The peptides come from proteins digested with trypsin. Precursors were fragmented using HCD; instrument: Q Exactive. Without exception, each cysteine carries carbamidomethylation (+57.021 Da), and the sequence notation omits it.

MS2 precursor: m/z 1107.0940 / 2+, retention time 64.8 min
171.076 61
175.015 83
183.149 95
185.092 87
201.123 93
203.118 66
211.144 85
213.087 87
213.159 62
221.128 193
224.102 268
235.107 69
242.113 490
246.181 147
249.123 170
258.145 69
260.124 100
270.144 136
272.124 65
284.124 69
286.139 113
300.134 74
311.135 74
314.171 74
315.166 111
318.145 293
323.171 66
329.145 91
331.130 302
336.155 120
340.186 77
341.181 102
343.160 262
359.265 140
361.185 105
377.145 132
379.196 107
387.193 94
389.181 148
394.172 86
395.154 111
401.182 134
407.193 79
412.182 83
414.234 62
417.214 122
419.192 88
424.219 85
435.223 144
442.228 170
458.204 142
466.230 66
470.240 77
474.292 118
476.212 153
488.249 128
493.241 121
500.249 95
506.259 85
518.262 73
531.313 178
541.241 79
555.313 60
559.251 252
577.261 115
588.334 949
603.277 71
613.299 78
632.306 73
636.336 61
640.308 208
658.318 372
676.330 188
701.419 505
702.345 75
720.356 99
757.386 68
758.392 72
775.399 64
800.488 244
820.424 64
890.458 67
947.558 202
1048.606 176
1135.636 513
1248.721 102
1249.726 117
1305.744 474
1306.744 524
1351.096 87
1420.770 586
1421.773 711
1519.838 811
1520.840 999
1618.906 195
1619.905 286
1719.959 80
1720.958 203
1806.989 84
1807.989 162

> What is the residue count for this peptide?
It contains 22 residues.

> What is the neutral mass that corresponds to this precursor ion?
Result 2212.173 Da; calc: (m/z − 1.00728) × 2.

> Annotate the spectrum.
246.181 [y2]; 359.265 [y3]; 474.292 [y4]; 531.313 [y5]; 588.334 [y6]; 701.419 [y7]; 800.488 [y8]; 947.558 [y9]; 1048.606 [y10]; 1135.636 [y11]; 1248.721 [y12]; 1305.744 [y13]; 1420.770 [y14]; 1519.838 [y15]; 1618.906 [y16]; 1719.959 [y17]; 1806.989 [y18]; 260.124 [b3]; 407.193 [b4]; 242.113 [b3-18]; 389.181 [b4-18]; 476.212 [b5-18]; 577.261 [b6-18]; 676.330 [b7-18]; 775.399 [b8-18]; 379.196 [a4]; 258.145 [int. GLS]; 272.124 [int. VDG]; 286.139 [int. DGL]; 314.171 [int. VVD]; 318.145 [int. TFS-18]; 336.155 [int. TFS]; 343.160 [int. IGGN[Deamidated]]; 435.223 [int. FSTV]; 1249.726 [y12 M+1]; 1306.744 [y13 M+1]; 1421.773 [y14 M+1]; 1520.840 [y15 M+1]; 1619.905 [y16 M+1]; 1807.989 [y18 M+1]

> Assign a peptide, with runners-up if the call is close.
{"GTTFSTVVDGLSTFVIGGN[Deamidated]LVK": "confident, 99%"}